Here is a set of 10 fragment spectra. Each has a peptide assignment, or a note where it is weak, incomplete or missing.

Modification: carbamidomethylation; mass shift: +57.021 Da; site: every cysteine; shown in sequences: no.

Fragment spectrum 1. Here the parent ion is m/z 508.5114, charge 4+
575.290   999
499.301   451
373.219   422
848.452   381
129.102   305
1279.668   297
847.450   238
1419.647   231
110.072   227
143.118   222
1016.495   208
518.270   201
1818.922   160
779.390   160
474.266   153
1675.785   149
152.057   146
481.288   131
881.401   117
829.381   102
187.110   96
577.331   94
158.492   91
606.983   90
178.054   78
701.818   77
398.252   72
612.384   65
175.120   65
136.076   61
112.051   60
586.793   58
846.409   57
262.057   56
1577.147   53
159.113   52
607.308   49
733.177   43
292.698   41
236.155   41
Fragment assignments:
m/z 175.120: y1 +R
m/z 373.219: y3 +PT
m/z 187.110: y3²⁺
m/z 474.266: y4 +T
m/z 881.401: y7 +EYD
m/z 1419.647: y12
m/z 398.252: b4
m/z 499.301: b5 +T
m/z 612.384: b6 +I
m/z 1279.668: b12
m/z 779.390: b14²⁺ +YD
m/z 701.818: y12-NH3²⁺
m/z 481.288: b5-H2O
m/z 110.072: immonium H
m/z 136.076: immonium Y
Peptide: ARGITINTSHVEYDTPTR
Conf.: fairly high, 90%
Elemental formula: C86H139N27O30; Calculated mass: 2030.0181 Da; Measured neutral mass: 2030.016 Da; Residues the ladder does not order: A1-I4, N7-V11, Y13-D14, P16-T17

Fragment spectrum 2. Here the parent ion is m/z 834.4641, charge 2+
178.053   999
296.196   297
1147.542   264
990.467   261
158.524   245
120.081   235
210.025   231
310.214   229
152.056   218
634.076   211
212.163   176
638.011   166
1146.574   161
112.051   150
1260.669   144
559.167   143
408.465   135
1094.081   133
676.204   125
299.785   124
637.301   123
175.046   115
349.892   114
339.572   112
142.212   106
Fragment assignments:
m/z 990.467: y10
m/z 1146.574: y12 +GV
m/z 296.196: b3 +VPV
Peptide: VPVLIGVGSPSTDEAVK
Conf.: low, 60%
Measured neutral mass: 1666.914 Da

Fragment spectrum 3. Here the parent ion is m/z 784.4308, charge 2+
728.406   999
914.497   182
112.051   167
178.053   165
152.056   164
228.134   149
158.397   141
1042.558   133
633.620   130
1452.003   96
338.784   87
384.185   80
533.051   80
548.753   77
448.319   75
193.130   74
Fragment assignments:
m/z 728.406: y7
m/z 914.497: y9 +SV
m/z 1042.558: y10 +Q
m/z 228.134: b2 +VQ
Peptide: VQNALQSVPGVTQAR
Conf.: fairly high, 90%
Elemental formula: C66H114N22O22; Calculated mass: 1566.8478 Da; Measured neutral mass: 1566.847 Da; Residues the ladder does not order: V1-Q2, N3-L5, S7-V8, P9-R15

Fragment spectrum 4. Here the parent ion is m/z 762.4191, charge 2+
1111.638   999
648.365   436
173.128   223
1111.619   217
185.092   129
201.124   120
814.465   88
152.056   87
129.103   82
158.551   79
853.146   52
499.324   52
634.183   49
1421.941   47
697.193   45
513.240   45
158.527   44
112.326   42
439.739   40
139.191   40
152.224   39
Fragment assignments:
m/z 499.324: y5
m/z 814.465: y8 +TDV
m/z 1111.638: y11 +PSI
m/z 648.365: y13²⁺ +PS
m/z 129.103: y1-H2O
m/z 201.124: a2
m/z 185.092: internal PS
Peptide: DIPSPSITDVPVGVK
Conf.: fairly high, 90%
Elemental formula: C68H114N16O23; Calculated mass: 1522.8243 Da; Measured neutral mass: 1522.824 Da; Residues the ladder does not order: D1-I2, P3-S4, P5-I7, T8-V10, P11-K15

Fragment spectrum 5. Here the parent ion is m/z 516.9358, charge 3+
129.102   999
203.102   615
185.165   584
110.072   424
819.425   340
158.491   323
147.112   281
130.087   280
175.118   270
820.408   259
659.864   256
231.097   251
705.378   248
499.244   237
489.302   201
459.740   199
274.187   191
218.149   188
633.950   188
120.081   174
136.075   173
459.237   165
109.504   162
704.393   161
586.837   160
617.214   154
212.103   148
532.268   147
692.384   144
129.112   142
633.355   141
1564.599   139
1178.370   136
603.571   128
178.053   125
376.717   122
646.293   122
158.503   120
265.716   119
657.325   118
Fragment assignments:
m/z 147.112: y1 +K
m/z 218.149: y2 +A
m/z 659.864: y11²⁺
m/z 231.097: b2 +TE
m/z 129.102: y1-H2O
m/z 130.087: y1-NH3
m/z 657.325: b11-H2O²⁺
m/z 203.102: a2
Peptide: TEM[+15.9949]QDELVKLQAK
Conf.: fairly high, 90%
Elemental formula: C65H113N17O24S; Calculated mass: 1547.7865 Da; Measured neutral mass: 1547.786 Da; Residues the ladder does not order: T1-E2, M3-Q11

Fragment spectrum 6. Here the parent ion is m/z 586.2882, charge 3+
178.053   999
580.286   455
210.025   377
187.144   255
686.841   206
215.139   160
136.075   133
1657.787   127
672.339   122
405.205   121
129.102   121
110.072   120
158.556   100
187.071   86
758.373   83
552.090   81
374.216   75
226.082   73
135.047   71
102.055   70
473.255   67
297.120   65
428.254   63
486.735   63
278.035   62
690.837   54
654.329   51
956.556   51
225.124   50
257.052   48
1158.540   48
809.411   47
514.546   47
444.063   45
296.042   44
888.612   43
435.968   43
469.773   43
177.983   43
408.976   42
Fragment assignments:
m/z 672.339: y6
m/z 809.411: y7 +H
m/z 405.205: y7²⁺
m/z 486.735: y8²⁺ +Y
m/z 1158.540: y9 +W
m/z 686.841: y11²⁺ +TL
m/z 654.329: y6-H2O
m/z 226.082: b2-NH3
m/z 297.120: b3-NH3
m/z 580.286: precursor-H2O³⁺
m/z 110.072: immonium H
m/z 136.075: immonium Y
Peptide: QNAATLWYHANTPNR
Conf.: fairly high, 90%
Elemental formula: C77H113N25O23; Calculated mass: 1755.8441 Da; Measured neutral mass: 1755.843 Da; Residues the ladder does not order: Q1-A4, T5-L6, A10-R15

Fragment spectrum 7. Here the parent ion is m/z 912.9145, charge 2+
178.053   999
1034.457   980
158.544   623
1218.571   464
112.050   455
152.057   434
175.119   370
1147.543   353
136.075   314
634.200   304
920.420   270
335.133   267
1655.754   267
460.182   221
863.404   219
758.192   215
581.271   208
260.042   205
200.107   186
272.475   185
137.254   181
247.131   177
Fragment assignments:
m/z 175.119: y1 +R
m/z 863.404: y7
m/z 920.420: y8 +G
m/z 1034.457: y9 +N
m/z 1147.543: y10 +L
m/z 1218.571: y11 +A
m/z 335.133: b3 +NGY
m/z 136.075: immonium Y
Peptide: NGYNSAALNGDM[+15.9949]NQALR
Conf.: fairly high, 90%
Elemental formula: C73H117N25O28S; Calculated mass: 1823.8221 Da; Measured neutral mass: 1823.814 Da; Residues the ladder does not order: N1-Y3, N4-A6, D11-L16

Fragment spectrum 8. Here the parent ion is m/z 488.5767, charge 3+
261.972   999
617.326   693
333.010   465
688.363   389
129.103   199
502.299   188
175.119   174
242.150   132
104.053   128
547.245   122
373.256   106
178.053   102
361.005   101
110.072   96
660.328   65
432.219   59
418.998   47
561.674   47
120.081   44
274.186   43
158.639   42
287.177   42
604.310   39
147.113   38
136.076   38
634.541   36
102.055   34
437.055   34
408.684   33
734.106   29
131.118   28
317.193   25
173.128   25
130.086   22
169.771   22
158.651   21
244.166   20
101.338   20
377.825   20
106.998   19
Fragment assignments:
m/z 175.119: y1 +R
m/z 317.193: y3 +AA
m/z 432.219: y4 +D
m/z 547.245: y5 +D
m/z 660.328: y6 +L
m/z 604.310: b6
m/z 102.055: immonium E
m/z 104.053: immonium M
Peptide: SGKVTMAELDDAAR
Conf.: fairly high, 90%
Elemental formula: C59H102N18O23S; Calculated mass: 1462.7086 Da; Measured neutral mass: 1462.708 Da; Residues the ladder does not order: S1-M6, A7-E8

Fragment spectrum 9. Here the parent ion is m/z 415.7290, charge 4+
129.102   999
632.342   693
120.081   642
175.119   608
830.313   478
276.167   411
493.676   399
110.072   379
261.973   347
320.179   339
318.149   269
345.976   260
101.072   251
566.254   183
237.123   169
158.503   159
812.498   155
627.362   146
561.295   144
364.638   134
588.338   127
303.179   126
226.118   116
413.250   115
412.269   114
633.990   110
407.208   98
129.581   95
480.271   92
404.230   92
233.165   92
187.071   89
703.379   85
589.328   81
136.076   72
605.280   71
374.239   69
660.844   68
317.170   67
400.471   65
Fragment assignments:
m/z 175.119: y1 +R
m/z 276.167: y2 +T
m/z 407.208: y3 +M
m/z 318.149: y5²⁺ +NN
m/z 412.269: b4
m/z 413.250: b8²⁺
m/z 627.362: b12²⁺
m/z 129.581: y2-H2O²⁺
Peptide: LRAAVDKALSNNMTR
Conf.: fairly high, 90%
Elemental formula: C68H122N24O22S; Calculated mass: 1658.8886 Da; Measured neutral mass: 1658.887 Da; Residues the ladder does not order: L1-A4, V5-A8, L9-S10

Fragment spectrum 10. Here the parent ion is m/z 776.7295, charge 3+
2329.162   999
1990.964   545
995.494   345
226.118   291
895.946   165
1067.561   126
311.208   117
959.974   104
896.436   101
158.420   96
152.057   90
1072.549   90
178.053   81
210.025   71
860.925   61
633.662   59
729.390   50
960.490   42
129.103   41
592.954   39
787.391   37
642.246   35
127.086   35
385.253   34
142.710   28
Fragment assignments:
m/z 1072.549: y10
m/z 729.390: y14²⁺
m/z 895.946: y17²⁺ +AFD
m/z 959.974: y18²⁺ +Q
m/z 995.494: y19²⁺ +A
m/z 226.118: b3 +GPA
m/z 127.086: a2
Peptide: GPAIAQAFDAEGKPSKAAEGWAR
Conf.: fairly high, 90%
Elemental formula: C103H158N30O32; Calculated mass: 2327.1658 Da; Measured neutral mass: 2327.167 Da; Residues the ladder does not order: G1-A3, A7-D9, A10-K13, P14-R23

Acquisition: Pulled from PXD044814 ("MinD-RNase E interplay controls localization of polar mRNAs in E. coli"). Sample origin: Escherichia coli. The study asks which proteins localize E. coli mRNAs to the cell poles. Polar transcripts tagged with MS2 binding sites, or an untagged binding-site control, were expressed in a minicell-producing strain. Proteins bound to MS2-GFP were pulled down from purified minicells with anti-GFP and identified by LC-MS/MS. Minicells purified and lysed; anti-GFP pull-down of MS2-GFP-bound mRNA-protein complexes; on-bead trypsin digestion, C18 stage tips; nano-UPLC (Easy-nLC1000) 240-min gradient on Q Exactive Plus, HCD; MaxQuant/Perseus analysis. The enzyme used for digestion was trypsin. Measurements were performed with Q Exactive Plus as the instrument. Charge deconvolution was applied to those fragments whose charge was readable.